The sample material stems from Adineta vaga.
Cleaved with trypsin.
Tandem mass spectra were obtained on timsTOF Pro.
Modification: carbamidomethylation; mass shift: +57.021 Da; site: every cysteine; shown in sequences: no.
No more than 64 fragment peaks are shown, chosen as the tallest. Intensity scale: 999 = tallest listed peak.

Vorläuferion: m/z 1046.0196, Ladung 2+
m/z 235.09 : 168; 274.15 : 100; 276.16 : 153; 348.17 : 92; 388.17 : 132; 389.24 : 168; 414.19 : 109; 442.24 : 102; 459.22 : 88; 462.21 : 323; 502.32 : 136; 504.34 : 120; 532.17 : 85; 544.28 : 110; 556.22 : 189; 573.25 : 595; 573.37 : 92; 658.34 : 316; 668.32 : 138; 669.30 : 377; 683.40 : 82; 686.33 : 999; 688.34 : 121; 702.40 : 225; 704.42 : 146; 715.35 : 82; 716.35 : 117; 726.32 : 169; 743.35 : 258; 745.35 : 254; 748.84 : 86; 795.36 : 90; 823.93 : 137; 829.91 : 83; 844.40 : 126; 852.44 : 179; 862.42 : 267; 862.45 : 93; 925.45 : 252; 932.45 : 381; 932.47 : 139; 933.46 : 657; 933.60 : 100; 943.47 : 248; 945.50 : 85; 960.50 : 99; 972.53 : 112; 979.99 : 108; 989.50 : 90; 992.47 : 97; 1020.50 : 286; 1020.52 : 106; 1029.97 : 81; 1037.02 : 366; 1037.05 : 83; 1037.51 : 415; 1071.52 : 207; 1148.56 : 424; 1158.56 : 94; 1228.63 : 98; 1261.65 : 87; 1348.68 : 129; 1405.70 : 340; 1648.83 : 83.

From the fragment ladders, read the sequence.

Charge 2+ and m/z 1046.0196 put the neutral mass of the precursor at 2090.025 Da.

y ladder from the C-terminus, baseline water + proton = 19.018:
y2 276.16: +257.14 = tentatively E + K, or R + T, order unknown
y3 389.24: +113.08 = L/I
y4 502.32: +113.08 = L/I
y5 573.37: +71.05 = A
y6 702.40: +129.03 = E
y7 862.42: +160.02 = C(+57.02)
y8 933.46: +71.04 = A
y9 1020.50: +87.04 = S
y10 1148.56: +128.06 = Q
y11 1261.65: +113.09 = L/I
y12 1348.68: +87.03 = S
y13 1405.70: +57.02 = G
Final y -> MH+: 685.33 = an unresolved gap

The b ions, taken from the N-terminus, build up from a proton (1.007):
b? 388.17: +387.16 = an unresolved gap
b? 573.25: +185.08 = tentatively A + N, or G + Q, order unknown
b? 686.33: +113.08 = L/I
b? 743.35: +57.02 = G
b? 943.47: +200.12 = tentatively L/I + S, or T + V, order unknown
b? 1071.52: +128.05 = Q
b? 1158.56: +87.04 = S

Result: (387.16 Da)(185.08 Da)LGSLQSACEALL(257.14 Da), incomplete where a mass is shown. L = Leu or Ile.

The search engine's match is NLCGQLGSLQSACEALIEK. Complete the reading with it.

- NLC(cam): calculated 387.158, observed 387.16
- GQ: calculated 185.080, observed 185.08
- EK: calculated 257.138, observed 257.14
The whole peptide comes to 2090.014 Da, against 2090.025 measured.

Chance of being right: 99%
Labelled peaks: 276.16 (y2+), 388.17 (b3+), 389.24 (y3+), 502.32 (y4+), 556.22 (b5-NH3+), 573.25 (b5+), 573.37 (y5+), 658.34 (a6+), 668.32 (b6-H2O+), 669.30 (b6-NH3+), 686.33 (b6+), 702.40 (y6+), 715.35 (a7+), 726.32 (b7-NH3+), 743.35 (b7+), 823.93 (y15++), 852.44 (y16++), 862.42 (y7+), 925.45 (b9-H2O+), 932.45 (y17++), 933.46 (y8+), 943.47 (b9+), 979.99 (y18-H2O++), 1020.50 (y9+), 1037.02 (parent-H2O++), 1037.51 (parent-NH3++), 1071.52 (b10+), 1148.56 (y10+), 1158.56 (b11+), 1261.65 (y11+), 1348.68 (y12+), 1405.70 (y13+)